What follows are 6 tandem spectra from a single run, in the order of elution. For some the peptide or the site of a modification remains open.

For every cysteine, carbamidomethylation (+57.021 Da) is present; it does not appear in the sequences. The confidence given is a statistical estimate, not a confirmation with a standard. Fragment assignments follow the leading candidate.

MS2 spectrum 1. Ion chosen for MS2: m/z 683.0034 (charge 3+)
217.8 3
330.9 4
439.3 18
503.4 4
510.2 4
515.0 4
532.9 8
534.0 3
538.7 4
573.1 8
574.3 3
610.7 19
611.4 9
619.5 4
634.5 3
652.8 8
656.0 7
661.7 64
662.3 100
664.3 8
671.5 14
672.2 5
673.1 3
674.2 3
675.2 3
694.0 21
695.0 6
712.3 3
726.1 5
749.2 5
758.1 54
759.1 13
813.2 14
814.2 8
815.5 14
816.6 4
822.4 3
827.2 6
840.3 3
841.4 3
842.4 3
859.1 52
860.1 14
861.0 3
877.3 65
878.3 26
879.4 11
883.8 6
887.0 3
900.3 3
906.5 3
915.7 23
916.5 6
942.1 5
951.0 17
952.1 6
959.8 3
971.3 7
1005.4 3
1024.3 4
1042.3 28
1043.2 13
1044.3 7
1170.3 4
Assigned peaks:
y7 877.3
y7²⁺ 439.3
y8 1005.4
y9²⁺ 538.7
y13²⁺ 694.0
y15²⁺ 815.5
y16²⁺ 859.1
y17²⁺ 915.7
y17³⁺ 610.7
b2 217.8
b9 900.3
b10 971.3
b11 1042.3
b12 1170.3
b16²⁺ 822.4
b18²⁺ 951.0
b11-H2O 1024.3
b16-H2O²⁺ 813.2
y7 isotope 878.3
b11 isotope 1043.2
Call: GCLSDKPAAAAKPM(ox)TQQEK
How sure: high, 99%
Elemental formula: C84H143N25O30S2 | Precursor error: +0.5 ppm | Intensity explained: 43%

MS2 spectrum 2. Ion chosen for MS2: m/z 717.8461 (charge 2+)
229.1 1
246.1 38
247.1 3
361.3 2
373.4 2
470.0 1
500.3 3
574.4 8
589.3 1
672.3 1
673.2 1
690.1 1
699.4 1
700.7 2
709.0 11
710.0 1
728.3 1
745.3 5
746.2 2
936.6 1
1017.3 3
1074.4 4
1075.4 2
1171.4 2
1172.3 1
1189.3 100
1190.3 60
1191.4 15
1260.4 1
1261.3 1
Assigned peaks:
y2 246.1
y6 745.3
y6²⁺ 373.4
y10²⁺ 574.4
b10 1074.4
b11 1189.3
y9-NH3 1017.3
p-H2O²⁺ 709.0
y6 isotope 746.2
b10 isotope 1075.4
b11 isotope 1190.3
Call: ASEISSDRVEDAR
How sure: high, 99%
Elemental formula: C56H95N19O25 | Precursor error: +2.1 ppm | Intensity explained: 85%

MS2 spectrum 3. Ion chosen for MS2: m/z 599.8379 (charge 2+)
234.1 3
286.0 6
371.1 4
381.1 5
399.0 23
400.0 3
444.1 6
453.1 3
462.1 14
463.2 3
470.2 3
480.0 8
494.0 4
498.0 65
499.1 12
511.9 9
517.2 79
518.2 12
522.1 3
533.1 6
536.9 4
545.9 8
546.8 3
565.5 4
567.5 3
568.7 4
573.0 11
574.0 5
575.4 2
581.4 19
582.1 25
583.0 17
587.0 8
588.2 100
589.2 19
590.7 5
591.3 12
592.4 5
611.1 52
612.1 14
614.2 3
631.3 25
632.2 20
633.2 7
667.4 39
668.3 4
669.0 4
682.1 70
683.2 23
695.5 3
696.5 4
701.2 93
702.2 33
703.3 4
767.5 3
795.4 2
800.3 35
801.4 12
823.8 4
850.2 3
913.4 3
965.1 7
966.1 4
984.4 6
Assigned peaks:
y2 234.1
y5 517.2
y6 588.2
y7 701.2
y8 800.3
y9 913.4
y10 984.4
b3 286.0
b4 399.0
b5 498.0
b6 611.1
b7 682.1
b4-H2O 381.1
b5-H2O 480.0
a4 371.1
a5 470.2
p-H2O²⁺ 590.7
b4 isotope 400.0
b5 isotope 499.1
y5 isotope 518.2
y6 isotope 589.2
b6 isotope 612.1
b7 isotope 683.2
y7 isotope 702.2
y8 isotope 801.4
Call: VDALVLAPADSK
How sure: high, 99%
Elemental formula: C53H91N13O18 | Precursor error: +0.6 ppm | Intensity explained: 69%

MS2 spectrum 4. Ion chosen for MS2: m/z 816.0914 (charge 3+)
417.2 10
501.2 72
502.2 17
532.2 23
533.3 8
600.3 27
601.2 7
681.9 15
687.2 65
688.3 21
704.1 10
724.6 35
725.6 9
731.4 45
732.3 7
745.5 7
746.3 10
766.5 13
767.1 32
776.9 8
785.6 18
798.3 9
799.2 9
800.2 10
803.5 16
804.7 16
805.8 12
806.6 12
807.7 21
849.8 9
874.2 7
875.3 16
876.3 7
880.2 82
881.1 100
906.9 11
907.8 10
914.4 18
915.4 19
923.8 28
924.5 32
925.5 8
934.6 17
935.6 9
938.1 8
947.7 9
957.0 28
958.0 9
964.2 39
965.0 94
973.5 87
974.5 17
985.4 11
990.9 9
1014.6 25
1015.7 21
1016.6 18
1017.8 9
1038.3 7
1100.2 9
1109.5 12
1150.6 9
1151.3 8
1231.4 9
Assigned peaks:
y5 501.2
y6 600.3
y7 687.2
y8 800.2
y9 914.4
y10 985.4
y21²⁺ 1038.3
b14²⁺ 681.9
b15²⁺ 731.4
b16²⁺ 767.1
b18²⁺ 880.2
b19²⁺ 923.8
b20²⁺ 973.5
b24²⁺ 1150.6
y5 isotope 502.2
y6 isotope 601.2
y7 isotope 688.3
Call: GVTILTHGGDENPAVANISVPAGEK
How sure: fairly high, 90%
Elemental formula: C105H172N30O37 | Precursor error: +1.0 ppm | Intensity explained: 40% | From protein: Large ribosomal subunit protein bL25 (rplY, B2UER5)

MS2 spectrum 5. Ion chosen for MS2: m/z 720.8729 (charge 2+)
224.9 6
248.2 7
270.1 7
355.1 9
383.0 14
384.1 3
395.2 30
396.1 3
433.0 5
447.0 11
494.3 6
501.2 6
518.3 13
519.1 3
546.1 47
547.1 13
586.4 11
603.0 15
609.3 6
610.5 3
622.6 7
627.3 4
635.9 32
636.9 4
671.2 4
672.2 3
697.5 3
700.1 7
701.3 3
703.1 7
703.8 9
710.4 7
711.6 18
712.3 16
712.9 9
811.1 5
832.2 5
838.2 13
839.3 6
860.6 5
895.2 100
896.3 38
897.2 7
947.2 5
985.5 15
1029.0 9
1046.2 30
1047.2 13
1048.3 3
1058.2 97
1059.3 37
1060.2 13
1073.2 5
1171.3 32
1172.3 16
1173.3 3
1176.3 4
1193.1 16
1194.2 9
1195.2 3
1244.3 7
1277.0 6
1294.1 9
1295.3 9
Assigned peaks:
y3 395.2
y7 838.2
y8 895.2
y9 1058.2
y10 1171.3
y10²⁺ 586.4
y11²⁺ 635.9
y12²⁺ 671.2
b3 270.1
b4 383.0
b5 546.1
b6 603.0
b8 832.2
b9 947.2
b10 1046.2
b11 1193.1
b7-NH3 700.1
b11-NH3 1176.3
a4 355.1
a5 518.3
p-H2O²⁺ 711.6
b4 isotope 384.1
y3 isotope 396.1
b5 isotope 547.1
y7 isotope 839.3
y8 isotope 896.3
b10 isotope 1047.2
y9 isotope 1059.3
y10 isotope 1172.3
b11 isotope 1194.2
Call: VAVLYGNDDVFTK
How sure: high, 99%
Elemental formula: C66H101N15O21 | Precursor error: +1.1 ppm | Intensity explained: 75%

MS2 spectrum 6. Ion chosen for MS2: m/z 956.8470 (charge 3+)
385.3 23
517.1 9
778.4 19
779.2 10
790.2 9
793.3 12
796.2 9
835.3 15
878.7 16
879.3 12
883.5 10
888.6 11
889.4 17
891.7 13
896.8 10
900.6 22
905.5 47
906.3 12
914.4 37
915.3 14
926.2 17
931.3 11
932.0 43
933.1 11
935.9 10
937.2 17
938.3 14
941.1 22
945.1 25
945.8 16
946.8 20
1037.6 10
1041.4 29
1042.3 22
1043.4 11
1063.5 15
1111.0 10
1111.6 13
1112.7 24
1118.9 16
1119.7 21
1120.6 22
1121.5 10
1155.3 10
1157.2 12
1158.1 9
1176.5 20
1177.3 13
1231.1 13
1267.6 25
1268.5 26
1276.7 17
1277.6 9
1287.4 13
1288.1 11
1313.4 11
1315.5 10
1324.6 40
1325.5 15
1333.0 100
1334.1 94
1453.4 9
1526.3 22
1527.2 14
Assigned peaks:
y10 1041.4
y11 1112.7
b17²⁺ 879.3
b18²⁺ 914.4
b22²⁺ 1120.6
b23²⁺ 1176.5
b25²⁺ 1276.7
b26²⁺ 1333.0
b18-H2O²⁺ 905.5
b26-H2O²⁺ 1324.6
b15²⁺ or b7-H2O 778.4
b21²⁺ or y22-H2O²⁺ 1063.5
b12-H2O or b25-H2O²⁺ 1267.6
y10 isotope 1042.3
Call: QNILQQAGTAM(ox)LAQANSAPNSILSLLKG
How sure: low, 60%

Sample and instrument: Microbial isolates from water of two industrial radionuclide storage pools were cultured and identified by tandem mass spectrometry proteotyping (phylopeptidomics). Each isolate proteome was analysed to determine its taxonomy, with no experimental comparison between conditions. The protein sample was treated with trypsin for digestion. Recorded on LTQ Orbitrap. Expect fragment mass errors of up to 0.5 m/z.